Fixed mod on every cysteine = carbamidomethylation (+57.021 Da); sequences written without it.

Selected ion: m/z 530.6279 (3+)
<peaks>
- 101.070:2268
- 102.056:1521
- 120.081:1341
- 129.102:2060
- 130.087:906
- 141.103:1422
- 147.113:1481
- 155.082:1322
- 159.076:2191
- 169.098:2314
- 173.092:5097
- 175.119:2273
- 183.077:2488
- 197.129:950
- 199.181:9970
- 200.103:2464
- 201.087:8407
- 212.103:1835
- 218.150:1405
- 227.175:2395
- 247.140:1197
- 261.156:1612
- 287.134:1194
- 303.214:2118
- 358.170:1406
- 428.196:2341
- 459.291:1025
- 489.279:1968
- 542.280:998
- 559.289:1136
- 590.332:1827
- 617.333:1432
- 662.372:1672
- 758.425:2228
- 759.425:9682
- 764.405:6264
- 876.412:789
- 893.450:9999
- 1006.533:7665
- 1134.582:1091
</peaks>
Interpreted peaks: immonium Q 101.07 | immonium E 102.06 | immonium F 120.08 | internal AS 159.08 | y1 175.12 | a2 199.18 | internal AQ 200.10 | b2 227.18 | internal SAQ 287.13 | y2 303.21 | internal ASAQ 358.17 | y4 489.28 | y9-NH3²⁺ 559.29 | y5 617.33 | y6 764.41 | y7 893.45 | y8 1006.53 | y9 1134.58
Candidate sequences:
1) LIASAQIEFQGEKR 99%
PTMs: none
Formula: C70H116N20O22
Monoisotopic mass: 1588.8573 Da
Share of listed intensity explained: 53%
Bond coverage: 9 of 13
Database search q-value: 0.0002
Source protein: Oligoendopeptidase F (TPE_0617, S5ZYI4)
Protein positions: 156-169
Observed mass: 1588.862 Da
Order taken from the database: A3-A5, G11-E12

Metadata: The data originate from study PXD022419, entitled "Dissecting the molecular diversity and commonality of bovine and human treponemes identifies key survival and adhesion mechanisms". Recorded for this sample: organism: Treponema pedis; material: cell pellet. Digestion: trypsin. Recorded on Q Exactive.